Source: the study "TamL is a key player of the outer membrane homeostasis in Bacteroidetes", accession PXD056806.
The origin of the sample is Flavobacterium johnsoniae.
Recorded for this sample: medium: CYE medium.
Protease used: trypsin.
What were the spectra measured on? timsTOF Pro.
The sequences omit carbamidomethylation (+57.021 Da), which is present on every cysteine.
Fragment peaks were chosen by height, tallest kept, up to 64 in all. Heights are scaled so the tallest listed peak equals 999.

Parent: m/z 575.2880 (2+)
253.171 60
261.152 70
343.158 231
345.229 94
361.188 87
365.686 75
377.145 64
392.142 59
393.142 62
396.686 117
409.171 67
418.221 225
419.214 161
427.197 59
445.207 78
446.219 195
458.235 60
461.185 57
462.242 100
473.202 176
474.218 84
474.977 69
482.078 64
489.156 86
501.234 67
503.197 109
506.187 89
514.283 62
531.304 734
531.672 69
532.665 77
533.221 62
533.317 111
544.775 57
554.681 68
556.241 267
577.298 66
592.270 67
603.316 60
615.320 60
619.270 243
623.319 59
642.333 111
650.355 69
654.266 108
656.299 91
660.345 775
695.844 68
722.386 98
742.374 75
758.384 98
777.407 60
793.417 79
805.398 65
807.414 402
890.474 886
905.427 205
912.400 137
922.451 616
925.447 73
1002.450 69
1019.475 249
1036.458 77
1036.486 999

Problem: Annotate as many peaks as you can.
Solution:
* 418.221 = y(3)
* 531.304 = y(4)
* 660.345 = y(5)
* 807.414 = y(6)
* 922.451 = y(7)
* 1036.486 = y(8)
* 343.158 = b(3)
* 619.270 = b(5)
* 514.283 = y(4)-NH3
* 642.333 = y(5)-H2O
* 905.427 = y(7)-NH3
* 473.202 = b(4)-NH3
* 377.145 = internal NDF
* 506.187 = internal NDFE

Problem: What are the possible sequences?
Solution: LNDFELGWR (prob. 99%)

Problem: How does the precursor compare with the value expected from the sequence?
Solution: Taking 575.2880 as the calculated m/z, the error equals 0.0 ppm.

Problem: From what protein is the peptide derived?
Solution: TonB-dependent receptor (BKM63_08930, A0A1J7BWE3), residues 524 to 532 (not unique: other genes encoding it, 1).

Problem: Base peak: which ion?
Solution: The peak at m/z 1036.486 comes from y(8), that is, the last 8 residues (NDFELGWR), charge 1+.